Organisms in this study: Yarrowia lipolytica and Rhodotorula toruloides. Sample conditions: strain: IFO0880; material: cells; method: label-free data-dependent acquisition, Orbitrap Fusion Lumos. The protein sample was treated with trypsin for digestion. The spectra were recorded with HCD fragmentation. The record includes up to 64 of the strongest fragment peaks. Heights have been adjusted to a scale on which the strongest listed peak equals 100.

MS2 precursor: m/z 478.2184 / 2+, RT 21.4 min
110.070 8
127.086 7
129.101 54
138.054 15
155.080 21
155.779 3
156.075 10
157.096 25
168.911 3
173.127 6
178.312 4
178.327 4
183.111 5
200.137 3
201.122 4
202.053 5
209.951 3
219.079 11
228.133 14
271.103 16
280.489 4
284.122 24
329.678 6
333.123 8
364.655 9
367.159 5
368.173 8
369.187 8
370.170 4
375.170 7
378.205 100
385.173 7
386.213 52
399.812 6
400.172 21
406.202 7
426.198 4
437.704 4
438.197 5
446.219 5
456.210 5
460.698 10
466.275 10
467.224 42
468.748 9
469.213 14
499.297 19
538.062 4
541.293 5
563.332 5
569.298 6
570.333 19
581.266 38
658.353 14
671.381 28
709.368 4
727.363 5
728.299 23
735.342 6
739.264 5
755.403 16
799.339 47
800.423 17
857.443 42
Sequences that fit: {"GVAM[+15.9949]NPVDH": "99%"}
Modified residues: oxidation on M4
Chemical formula: C39H62N12O14S
Bonds covered: 7 of 8
Measured neutral mass: 954.422 Da
Order not shown by the fragments: G1-V2
Interpreted peaks:
ion	m/z
H immonium	110.070
a2	129.101
y1	156.075
b2	157.096
a3	200.137
b3	228.133
y2	271.103
AM[+15.9949]N internal	333.123
y6++	364.655
y7-CH4SO++	368.173
y3	370.170
b4	375.170
y7++	400.172
NPVD internal	426.198
p-CH4SO++	446.219
y4	467.224
p-H2O++	469.213
y5	581.266
y6	728.299
y7-CH4SO	735.342
y7	799.339